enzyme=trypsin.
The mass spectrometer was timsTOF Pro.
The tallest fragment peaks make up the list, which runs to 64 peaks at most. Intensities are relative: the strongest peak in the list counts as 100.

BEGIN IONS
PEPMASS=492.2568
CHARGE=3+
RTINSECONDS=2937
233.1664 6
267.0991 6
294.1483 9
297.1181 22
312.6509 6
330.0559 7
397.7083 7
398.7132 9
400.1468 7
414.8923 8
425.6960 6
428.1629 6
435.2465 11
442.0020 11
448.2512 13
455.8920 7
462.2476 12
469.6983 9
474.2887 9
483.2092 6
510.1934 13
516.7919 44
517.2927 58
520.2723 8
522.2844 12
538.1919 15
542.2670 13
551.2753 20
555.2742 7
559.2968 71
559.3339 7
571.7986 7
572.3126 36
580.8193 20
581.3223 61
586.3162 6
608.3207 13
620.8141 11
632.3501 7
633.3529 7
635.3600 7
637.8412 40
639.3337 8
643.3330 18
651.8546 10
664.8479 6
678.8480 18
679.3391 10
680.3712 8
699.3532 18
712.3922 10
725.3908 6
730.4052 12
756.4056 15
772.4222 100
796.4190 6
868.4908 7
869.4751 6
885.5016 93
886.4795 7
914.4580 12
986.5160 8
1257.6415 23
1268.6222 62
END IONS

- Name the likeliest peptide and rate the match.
  EANQFLGRPWTR, probability 99%

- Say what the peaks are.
  297.1181  b3-H2O
462.2476  y3
516.7919  y8 2+
542.2670  y4-NH3
559.2968  y4
572.3126  y9-NH3 2+
580.8193  y9 2+
637.8412  y10 2+
664.8479  y11-NH3 2+
772.4222  y6
868.4908  y7-NH3
885.5016  y7
1257.6415  y10-NH3